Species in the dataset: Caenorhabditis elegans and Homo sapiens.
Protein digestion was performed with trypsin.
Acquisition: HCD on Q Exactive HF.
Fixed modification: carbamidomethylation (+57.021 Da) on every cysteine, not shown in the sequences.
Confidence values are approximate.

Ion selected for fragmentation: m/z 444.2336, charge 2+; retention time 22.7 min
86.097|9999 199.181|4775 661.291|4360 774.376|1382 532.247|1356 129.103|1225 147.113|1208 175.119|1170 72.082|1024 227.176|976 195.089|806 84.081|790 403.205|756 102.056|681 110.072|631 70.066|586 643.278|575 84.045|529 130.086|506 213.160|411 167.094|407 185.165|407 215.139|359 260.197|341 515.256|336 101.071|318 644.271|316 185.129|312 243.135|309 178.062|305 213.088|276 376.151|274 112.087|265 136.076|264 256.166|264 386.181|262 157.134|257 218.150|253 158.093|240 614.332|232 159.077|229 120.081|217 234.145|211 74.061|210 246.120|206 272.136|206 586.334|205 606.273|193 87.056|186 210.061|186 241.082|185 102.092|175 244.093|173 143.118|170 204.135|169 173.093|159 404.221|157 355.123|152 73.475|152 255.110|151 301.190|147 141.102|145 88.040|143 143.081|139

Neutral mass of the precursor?
Take the m/z, subtract 1.00728, multiply what remains by 2, and you get 886.453 Da.

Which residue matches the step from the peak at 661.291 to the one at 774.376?
Taking the difference yields 113.085, in agreement with leucine or isoleucine (L/I), residue mass 113.084.

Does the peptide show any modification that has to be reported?
None.

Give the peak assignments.
175.119 (y1); 403.205 (y3); 532.247 (y4); 661.291 (y5); 774.376 (y6); 227.176 (b2); 158.093 (y1-NH3); 272.136 (y2-NH3); 386.181 (y3-NH3); 643.278 (y5-H2O); 199.181 (a2); 215.139 (internal-LE-CO); 243.135 (internal-LE); 244.093 (internal-EN); 84.045 (E-H2O immonium); 86.097 (L/I immonium); 87.056 (N immonium); 102.056 (E immonium); 112.087 (R-NH3 immonium)

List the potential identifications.
LLEENNR
ID confidence: very high

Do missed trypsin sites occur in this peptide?
None were missed.

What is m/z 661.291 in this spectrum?
The peak at m/z 661.291 belongs to y5, i.e. the last 5 residues (EENNR), charge 1+.

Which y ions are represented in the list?
y1, y3, y4, y5 and y6.

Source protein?
Myosin-1 (myo-1, P02567, Caenorhabditis elegans), residues 1005 to 1011; it is shared, with other genes numbering 1.